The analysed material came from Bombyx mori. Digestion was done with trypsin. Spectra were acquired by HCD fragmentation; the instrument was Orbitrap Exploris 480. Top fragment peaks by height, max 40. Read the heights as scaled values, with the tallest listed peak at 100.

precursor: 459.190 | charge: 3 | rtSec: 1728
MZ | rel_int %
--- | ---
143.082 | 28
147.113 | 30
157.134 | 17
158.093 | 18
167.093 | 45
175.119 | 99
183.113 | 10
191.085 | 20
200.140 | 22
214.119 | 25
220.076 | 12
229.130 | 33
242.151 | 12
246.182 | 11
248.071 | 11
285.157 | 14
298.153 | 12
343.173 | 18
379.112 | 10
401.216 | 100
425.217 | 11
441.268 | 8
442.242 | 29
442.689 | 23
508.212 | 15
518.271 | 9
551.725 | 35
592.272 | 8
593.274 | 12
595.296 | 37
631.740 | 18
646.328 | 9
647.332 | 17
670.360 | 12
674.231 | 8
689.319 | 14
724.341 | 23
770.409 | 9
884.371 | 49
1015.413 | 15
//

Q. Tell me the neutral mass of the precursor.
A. Computed: 1374.548 Da. Method: (m/z − 1.00728) × 3.

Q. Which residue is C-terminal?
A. R, that is, arginine.

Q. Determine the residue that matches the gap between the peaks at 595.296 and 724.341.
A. Difference 129.045, in line with glutamate (E) (residue mass 129.043).

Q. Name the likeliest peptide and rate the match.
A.
- LC[Carbamidomethyl]SMC[Carbamidomethyl]EH[Carbamidomethyl]PER, 90%

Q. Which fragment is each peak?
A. 158.093 [y1-NH3]; 175.119 [y1]; 220.076 [internal C[Carbamidomethyl]S-CO]; 248.071 [internal C[Carbamidomethyl]S]; 298.153 [y4 2+]; 379.112 [internal C[Carbamidomethyl]SM]; 401.216 [y3]; 442.689 [y6 2+]; 508.212 [y7 2+]; 551.725 [y8 2+]; 595.296 [y4]; 631.740 [y9 2+]; 724.341 [y5]; 884.371 [y6]; 1015.413 [y7]

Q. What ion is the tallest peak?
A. m/z 401.216 represents y3, namely the last 3 residues (PER), charge 1+.

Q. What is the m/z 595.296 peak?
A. The peak at m/z 595.296 is y4: the last 4 residues (HPER), charge 1+.